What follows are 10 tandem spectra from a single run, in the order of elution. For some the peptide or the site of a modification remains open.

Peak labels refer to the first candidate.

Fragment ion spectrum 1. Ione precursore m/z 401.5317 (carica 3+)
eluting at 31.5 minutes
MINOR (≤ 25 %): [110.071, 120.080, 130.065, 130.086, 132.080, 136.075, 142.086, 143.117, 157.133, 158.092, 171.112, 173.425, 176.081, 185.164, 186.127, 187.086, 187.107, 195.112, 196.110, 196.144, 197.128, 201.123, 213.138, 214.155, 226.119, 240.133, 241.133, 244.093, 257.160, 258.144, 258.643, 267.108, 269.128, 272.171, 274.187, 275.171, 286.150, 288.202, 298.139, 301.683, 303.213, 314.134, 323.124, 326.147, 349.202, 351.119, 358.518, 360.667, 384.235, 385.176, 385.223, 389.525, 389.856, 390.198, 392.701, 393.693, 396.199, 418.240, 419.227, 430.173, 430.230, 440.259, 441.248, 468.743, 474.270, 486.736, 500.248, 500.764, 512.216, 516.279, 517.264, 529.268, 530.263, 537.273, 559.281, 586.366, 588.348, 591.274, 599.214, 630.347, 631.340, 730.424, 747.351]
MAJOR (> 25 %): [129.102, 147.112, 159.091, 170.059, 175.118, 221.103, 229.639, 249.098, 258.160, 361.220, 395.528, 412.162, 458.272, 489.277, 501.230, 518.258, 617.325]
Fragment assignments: nothing assigned
Top candidate: unidentified

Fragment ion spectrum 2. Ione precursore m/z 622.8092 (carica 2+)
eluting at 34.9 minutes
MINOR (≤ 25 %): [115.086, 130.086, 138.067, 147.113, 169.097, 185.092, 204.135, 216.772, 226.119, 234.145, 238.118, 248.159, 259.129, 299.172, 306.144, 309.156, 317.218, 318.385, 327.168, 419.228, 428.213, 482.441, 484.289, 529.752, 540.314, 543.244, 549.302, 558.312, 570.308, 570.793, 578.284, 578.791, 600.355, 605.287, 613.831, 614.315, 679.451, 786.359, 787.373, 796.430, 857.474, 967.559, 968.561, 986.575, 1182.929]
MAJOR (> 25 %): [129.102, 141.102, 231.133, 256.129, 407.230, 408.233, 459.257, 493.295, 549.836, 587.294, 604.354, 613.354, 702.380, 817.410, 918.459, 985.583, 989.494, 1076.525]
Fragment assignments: 129.102 y1-H2O | 130.086 y1-NH3 | 141.102 a2 | 147.113 y1 | 169.097 b2 | 185.092 internal PS | 226.119 internal PQ | 234.145 y2 | 238.118 b3-H2O | 256.129 b3 | 299.172 a4 | 309.156 b4-H2O | 327.168 b4 | 428.213 b5 | 459.257 y4 | 529.752 y11-H2O++ | 540.314 y5-H2O | 543.244 b6 | 578.284 y12-H2O++ | 587.294 y12++ | 702.380 y7 | 786.359 b9 | 817.410 y8 | 918.459 y9 | 989.494 y10 | 1076.525 y11
Top candidate: APSATN[Deamidated]GSVPQSK 0.99
Modified residues: deamidation on N6
Theoretical neutral mass: 1243.6044 Da
Bond coverage: 9 of 12

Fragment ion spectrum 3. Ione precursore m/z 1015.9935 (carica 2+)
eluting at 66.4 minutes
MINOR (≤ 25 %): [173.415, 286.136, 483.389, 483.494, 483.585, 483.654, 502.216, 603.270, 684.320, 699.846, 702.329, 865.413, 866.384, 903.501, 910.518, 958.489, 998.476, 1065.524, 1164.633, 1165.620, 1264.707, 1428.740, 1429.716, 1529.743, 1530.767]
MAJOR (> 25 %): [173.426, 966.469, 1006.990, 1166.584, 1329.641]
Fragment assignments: 502.216 b4 | 603.270 b5 | 684.320 b6-H2O | 702.329 b6 | 865.413 y8 | 958.489 y17++ | 966.469 y9 | 1006.990 p-H2O++ | 1065.524 b9 | 1166.584 y11 | 1329.641 y12 | 1428.740 y13 | 1529.743 y14
Top candidate: DKEETVYTVTTTNTDSVK 0.90
Modified residues: none
Theoretical neutral mass: 2029.9692 Da
Bond coverage: 7 of 17
Source protein: Cell wall-binding repeat protein (CLOSTASPAR_06705, C0DBP8)
Species: [Clostridium] asparagiforme

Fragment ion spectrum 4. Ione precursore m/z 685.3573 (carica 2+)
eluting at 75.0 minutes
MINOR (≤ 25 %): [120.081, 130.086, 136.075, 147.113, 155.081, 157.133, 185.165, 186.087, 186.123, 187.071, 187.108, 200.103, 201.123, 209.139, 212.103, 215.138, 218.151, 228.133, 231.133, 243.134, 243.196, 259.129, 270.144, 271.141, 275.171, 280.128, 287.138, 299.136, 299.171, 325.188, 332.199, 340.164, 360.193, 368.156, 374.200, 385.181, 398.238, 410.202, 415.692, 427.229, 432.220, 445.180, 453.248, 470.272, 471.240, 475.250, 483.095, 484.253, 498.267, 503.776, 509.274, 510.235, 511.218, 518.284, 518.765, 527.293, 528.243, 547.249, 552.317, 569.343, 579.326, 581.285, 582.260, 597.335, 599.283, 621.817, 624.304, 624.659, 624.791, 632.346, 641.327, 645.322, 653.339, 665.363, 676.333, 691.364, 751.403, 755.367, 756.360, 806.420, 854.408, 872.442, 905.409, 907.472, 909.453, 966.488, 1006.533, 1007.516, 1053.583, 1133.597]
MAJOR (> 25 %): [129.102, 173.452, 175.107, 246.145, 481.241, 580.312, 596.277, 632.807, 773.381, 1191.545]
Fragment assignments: 129.102 y1-H2O | 130.086 y1-NH3 | 147.113 y1 | 200.103 b3 | 201.123 y2-NH3 | 218.151 y2 | 271.141 b4 | 299.136 internal PNS | 299.171 internal ANI | 368.156 b5-NH3 | 385.181 b5 | 398.238 internal ANIV | 470.272 a6 | 475.250 y5 | 481.241 b6-NH3 | 498.267 b6 | 569.343 a7 | 579.326 b7-H2O | 580.312 b7-NH3 | 597.335 b7 | 641.327 y14-NH3++ | 676.333 y7 | 755.367 y8-H2O | 756.360 y8-NH3 | 773.381 y8 | 872.442 y9
Top candidate: AGAANIVPNST[Formyl]GAAK 0.50; or AGAANIVPNS[Formyl]TGAAK 0.15; or AGAANIVPNSTGAAK[Formyl] 0.05
Same sequence; the site is what is uncertain.

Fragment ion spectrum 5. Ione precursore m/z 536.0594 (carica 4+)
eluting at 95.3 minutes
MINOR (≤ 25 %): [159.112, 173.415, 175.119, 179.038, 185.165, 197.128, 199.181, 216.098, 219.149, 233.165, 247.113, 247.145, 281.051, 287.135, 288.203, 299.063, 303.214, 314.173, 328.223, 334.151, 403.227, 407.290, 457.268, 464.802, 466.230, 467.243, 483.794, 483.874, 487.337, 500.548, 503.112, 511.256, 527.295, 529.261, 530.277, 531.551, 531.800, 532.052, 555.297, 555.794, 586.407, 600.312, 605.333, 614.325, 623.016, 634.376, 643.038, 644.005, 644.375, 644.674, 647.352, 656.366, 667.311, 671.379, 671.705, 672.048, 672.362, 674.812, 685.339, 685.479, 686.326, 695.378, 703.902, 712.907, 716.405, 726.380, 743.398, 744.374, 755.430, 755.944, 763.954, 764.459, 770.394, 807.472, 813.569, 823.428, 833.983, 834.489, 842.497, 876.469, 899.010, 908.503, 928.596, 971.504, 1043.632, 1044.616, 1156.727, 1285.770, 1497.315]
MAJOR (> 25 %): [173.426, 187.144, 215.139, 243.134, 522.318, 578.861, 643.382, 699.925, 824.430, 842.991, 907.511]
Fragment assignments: 175.119 y1 | 187.144 a2 | 197.128 b2-H2O | 215.139 b2 | 216.098 internal SQ | 243.134 internal IE | 287.135 internal ASQ | 303.214 y2 | 314.173 internal IEA | 328.223 b3 | 407.290 y7++ | 457.268 b4 | 464.802 y8++ | 487.337 y4 | 522.318 y9++ | 531.551 p-H2O++++ | 531.800 p-NH3++++ | 532.052 p-NH3++++ 13C | 578.861 y10++ | 586.407 y5 | 605.333 y16+++ | 634.376 y11-H2O++ | 643.038 y17+++ | 643.382 y11++ | 656.366 b18+++ | 685.479 y6 | 699.925 y12++ | 726.380 b7-NH3 | 743.398 b7 | 755.430 y13-NH3++ | 763.954 y13++ | 764.459 y13++ 13C | 807.472 y14++ | 813.569 y7 | 833.983 y15-H2O++ | 834.489 y15-NH3++ | 842.991 y15++ | 899.010 y16-NH3++ | 907.511 y16++ | 928.596 y8 | 1043.632 y9 | 1156.727 y10 | 1285.770 y11
Top candidate: TIIEASQLELN[Deamidated]DKVVAIKR 0.99
Modified residues: deamidation on N11
Theoretical neutral mass: 2140.2103 Da
Bond coverage: 16 of 18
Source protein: Small ribosomal subunit protein uS5 (rpsE, C0CVH0)
Species: [Clostridium] asparagiforme

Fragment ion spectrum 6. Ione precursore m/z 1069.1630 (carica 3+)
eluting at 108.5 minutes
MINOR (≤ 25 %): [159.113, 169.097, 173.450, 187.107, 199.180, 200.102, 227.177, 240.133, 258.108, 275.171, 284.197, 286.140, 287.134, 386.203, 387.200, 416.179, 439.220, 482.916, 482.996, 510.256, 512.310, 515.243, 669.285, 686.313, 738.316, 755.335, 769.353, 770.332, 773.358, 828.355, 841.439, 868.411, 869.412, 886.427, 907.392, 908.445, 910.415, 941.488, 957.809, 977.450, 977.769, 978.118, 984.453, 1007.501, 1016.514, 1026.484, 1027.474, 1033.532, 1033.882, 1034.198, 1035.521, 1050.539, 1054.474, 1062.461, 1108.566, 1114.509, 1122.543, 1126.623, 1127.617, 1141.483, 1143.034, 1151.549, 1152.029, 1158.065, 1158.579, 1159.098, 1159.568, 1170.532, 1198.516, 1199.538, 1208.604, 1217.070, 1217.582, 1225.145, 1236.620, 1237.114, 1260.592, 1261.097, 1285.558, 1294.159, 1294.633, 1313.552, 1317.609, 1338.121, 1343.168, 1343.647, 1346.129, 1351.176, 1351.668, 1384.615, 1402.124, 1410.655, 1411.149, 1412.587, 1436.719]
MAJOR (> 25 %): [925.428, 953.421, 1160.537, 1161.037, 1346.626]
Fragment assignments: 159.113 a2 | 169.097 b2-H2O | 187.107 b2 | 240.133 b3-H2O | 286.140 internal VS[Formyl]A | 287.134 internal SAQ | 386.203 b4 | 416.179 internal SAQE | 439.220 y3 | 510.256 y4 | 515.243 b5 | 669.285 b7-NH3 | 686.313 b7 | 755.335 b8-H2O | 868.411 b9-H2O | 869.412 b9-NH3 | 886.427 b9 | 925.428 y9 | 1026.484 y10 | 1062.461 y20++ | 1151.549 y22-H2O++ | 1152.029 y22-NH3++ | 1160.537 y22++ | 1161.037 y22++ 13C | 1170.532 y12 | 1217.070 y23++ | 1260.592 y24++ | 1261.097 y24++ 13C | 1285.558 y13 | 1317.609 y25++ | 1346.129 y26++ | 1384.615 y14 | 1402.124 y27-NH3++ | 1410.655 y27++ | 1411.149 y27++ 13C
Top candidate: VSAQEGNSLPVS[Formyl]AFKDYVDGSTPSGSSAYEK 0.60; or VSAQEGNSLPVSAFKDYVDGS[Formyl]TPSGSSAYEK 0.05
Same sequence; the site is what is uncertain.

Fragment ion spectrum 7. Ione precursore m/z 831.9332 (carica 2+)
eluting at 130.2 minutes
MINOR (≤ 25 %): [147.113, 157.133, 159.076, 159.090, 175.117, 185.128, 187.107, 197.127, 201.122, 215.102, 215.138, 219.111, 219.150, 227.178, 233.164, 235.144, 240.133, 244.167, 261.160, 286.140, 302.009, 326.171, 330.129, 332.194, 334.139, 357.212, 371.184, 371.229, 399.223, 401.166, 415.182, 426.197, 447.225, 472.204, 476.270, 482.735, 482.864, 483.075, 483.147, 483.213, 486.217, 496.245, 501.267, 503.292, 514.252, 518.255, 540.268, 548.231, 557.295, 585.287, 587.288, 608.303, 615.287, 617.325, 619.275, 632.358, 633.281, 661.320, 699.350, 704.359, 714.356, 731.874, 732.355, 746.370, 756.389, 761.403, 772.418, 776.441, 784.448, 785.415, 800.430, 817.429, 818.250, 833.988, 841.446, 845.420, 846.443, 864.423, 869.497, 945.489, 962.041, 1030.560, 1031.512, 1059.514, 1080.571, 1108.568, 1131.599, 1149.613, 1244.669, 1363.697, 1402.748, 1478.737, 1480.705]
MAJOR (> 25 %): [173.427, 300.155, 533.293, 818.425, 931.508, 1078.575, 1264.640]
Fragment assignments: 147.113 y1 | 157.133 a2 | 159.076 internal GT | 185.128 b2 | 187.107 internal DV-CO | 215.102 internal DV | 219.111 internal AF | 233.164 internal FL-CO | 261.160 internal FL | 286.140 internal ADV | 300.155 b3 | 330.129 internal DVD | 332.194 internal AFL | 334.139 internal DAF | 357.212 y3-H2O | 371.229 a4 | 399.223 b4 | 401.166 internal ADVD | 447.225 internal DAFL | 476.270 y4 | 496.245 b5-H2O | 514.252 b5 | 533.293 y5 | 557.295 a6 | 585.287 b6 | 632.358 y6 | 704.359 a7 | 732.355 b7 | 761.403 y7 | 818.425 y8 | 931.508 y9 | 1031.512 b10 | 1078.575 y10 | 1131.599 y11-H2O | 1149.613 y11 | 1264.640 y12 | 1363.697 y13 | 1478.737 y14
Top candidate: LADVDAFLGEVGTT[Formyl]VK 0.65; or LADVDAFLGEVGT[Formyl]TVK 0.25
Same sequence; the site is what is uncertain.
Source protein: Glucan-binding YG repeat protein (ABID13_002364, A0ABV2FXG7)
Species: Enterocloster citroniae

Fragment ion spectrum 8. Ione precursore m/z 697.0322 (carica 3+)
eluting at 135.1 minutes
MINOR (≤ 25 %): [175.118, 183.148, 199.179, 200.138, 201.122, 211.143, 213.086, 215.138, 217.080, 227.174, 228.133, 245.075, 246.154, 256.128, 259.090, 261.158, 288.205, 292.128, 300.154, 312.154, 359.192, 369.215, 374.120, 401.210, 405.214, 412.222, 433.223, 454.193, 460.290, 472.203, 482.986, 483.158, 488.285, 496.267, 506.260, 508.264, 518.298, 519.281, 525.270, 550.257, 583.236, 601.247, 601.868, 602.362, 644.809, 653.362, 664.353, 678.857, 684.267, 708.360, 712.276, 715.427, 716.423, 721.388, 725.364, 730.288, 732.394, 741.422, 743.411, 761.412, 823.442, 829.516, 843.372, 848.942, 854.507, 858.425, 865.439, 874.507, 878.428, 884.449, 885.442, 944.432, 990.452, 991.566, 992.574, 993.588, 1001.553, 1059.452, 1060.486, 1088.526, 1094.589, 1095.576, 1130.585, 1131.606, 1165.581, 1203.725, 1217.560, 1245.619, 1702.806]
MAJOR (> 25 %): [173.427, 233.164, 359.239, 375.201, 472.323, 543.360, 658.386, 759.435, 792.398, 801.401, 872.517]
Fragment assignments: 175.118 y1 | 183.148 internal LP-CO | 199.179 internal LI-CO | 200.138 internal IN-CO | 211.143 internal LP | 215.138 internal LT | 217.080 internal TD | 227.174 internal LI | 228.133 internal IN | 233.164 a2 | 245.075 internal DQ[Deamidated] | 246.154 y2 | 256.128 internal PGT | 259.090 internal Q[Deamidated]E | 261.158 b2 | 300.154 internal DAL | 359.239 y3 | 369.215 internal LPGT | 374.120 internal DQ[Deamidated]E | 375.201 b3 | 460.290 a4 | 472.203 internal PGTTD | 472.323 y4 | 488.285 b4 | 543.360 y5 | 601.247 internal PGTTDQ[Deamidated] | 658.386 y6 | 741.422 y7-H2O | 743.411 b7 | 759.435 y7 | 792.398 y15-H2O++ | 801.401 y15++ | 848.942 y16-H2O++ | 854.507 y8-H2O | 872.517 y8 | 1001.553 y9 | 1088.526 b10 | 1130.585 y10 | 1217.560 b11 | 1245.619 y11
Top candidate: FINLPGTTDQ[Deamidated]ELTDALIAR 0.98
Modified residues: deamidation on Q10
Theoretical neutral mass: 2088.0739 Da
Bond coverage: 15 of 18
Source protein: Alcohol dehydrogenase class IV (ABID13_000477, A0A3E2VK13)
Species: Enterocloster citroniae

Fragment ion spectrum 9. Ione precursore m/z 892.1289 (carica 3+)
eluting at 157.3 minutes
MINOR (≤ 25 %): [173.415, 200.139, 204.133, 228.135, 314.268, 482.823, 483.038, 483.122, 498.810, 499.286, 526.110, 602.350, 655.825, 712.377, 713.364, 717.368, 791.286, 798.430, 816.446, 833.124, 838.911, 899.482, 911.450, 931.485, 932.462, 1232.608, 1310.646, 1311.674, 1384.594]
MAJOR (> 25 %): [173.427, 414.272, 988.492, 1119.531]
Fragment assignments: 200.139 a2 | 204.133 y2 | 228.135 b2 | 414.272 y4 | 499.286 b5 | 602.350 y6 | 717.368 y7 | 798.430 b8 | 816.446 y8 | 899.482 b9 | 931.485 y9 | 988.492 y10 | 1119.531 y11 | 1232.608 y12 | 1310.646 b14-H2O
Top candidate: NITGLADLTGDGVTLIMGDVDSTPIGK isolated at M+1 0.99
Modified residues: none
Theoretical neutral mass: 2672.3579 Da
Bond coverage: 13 of 26

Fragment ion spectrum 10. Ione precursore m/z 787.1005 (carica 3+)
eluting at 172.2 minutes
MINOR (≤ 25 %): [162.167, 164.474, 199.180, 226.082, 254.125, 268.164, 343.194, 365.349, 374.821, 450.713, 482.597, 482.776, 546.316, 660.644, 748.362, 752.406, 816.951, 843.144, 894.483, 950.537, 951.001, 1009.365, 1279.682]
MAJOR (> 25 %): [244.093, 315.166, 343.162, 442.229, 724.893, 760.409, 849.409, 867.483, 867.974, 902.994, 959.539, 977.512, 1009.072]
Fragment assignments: 226.082 b2-H2O | 244.093 b2 | 315.166 a3 | 343.162 b3 | 442.229 b4 | 724.893 y13++ | 748.362 y6 | 760.409 y14++ | 816.951 y15++ | 849.409 y7 | 867.483 y16++ | 902.994 y17++ | 950.537 b10-H2O | 959.539 y18++ | 977.512 y8 | 1009.072 y19++
Top candidate: [Formyl]-TNVVLATLAGLTSLKTPEEFAR 0.85
Modified residues: formylation on the N-terminus
Theoretical neutral mass: 2358.2795 Da
Bond coverage: 11 of 21

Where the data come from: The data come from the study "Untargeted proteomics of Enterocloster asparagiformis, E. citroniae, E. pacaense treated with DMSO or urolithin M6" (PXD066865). The digest was prepared with trypsin. For these measurements the instrument was Orbitrap Fusion.